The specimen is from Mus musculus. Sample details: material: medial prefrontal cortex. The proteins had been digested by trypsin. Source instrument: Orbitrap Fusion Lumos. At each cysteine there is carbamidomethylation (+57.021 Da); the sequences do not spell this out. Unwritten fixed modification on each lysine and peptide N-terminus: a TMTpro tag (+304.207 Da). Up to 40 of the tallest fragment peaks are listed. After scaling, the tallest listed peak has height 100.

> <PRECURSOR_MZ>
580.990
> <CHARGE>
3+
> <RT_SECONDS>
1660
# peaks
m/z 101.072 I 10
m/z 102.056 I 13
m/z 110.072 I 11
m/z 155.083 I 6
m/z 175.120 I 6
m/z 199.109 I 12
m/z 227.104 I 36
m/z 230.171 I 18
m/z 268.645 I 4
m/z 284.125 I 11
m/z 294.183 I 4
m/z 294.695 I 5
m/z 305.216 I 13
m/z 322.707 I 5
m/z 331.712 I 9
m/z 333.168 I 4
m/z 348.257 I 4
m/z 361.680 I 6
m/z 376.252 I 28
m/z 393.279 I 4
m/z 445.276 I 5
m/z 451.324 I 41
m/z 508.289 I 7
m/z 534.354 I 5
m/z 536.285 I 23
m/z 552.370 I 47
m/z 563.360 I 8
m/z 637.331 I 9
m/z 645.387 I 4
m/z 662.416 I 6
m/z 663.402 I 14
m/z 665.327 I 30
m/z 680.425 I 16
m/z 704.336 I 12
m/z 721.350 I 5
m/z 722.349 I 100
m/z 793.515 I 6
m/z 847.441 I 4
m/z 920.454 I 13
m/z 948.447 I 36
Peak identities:
y1 451.32
y2 552.37
y3 680.43
y4 793.52
b1 376.25
b2 536.29
b3 665.33
b4 722.35
b6 948.45
y2-H2O 534.35
y3-H2O 662.42
y3-NH3 663.40
y3-H2O++ 331.71
b4-H2O 704.34
a1 348.26
a2 508.29
a3 637.33
a6 920.45
int. GP 155.08
int. PE-CO 199.11
int. PE 227.10
int. EGP 284.13
imm Q 101.07
imm E 102.06
cleaved tag 305.22
Call: ACEGPELQTK [high]
Calculated monoisotopic mass: 1739.9373 Da; Share of listed intensity explained: 84%; Cleavages seen: 8 of 9; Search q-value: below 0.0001; Protein's organism: Mus musculus; Precursor neutral mass: 1739.948 Da; Residues whose order the peaks leave open: P5-E6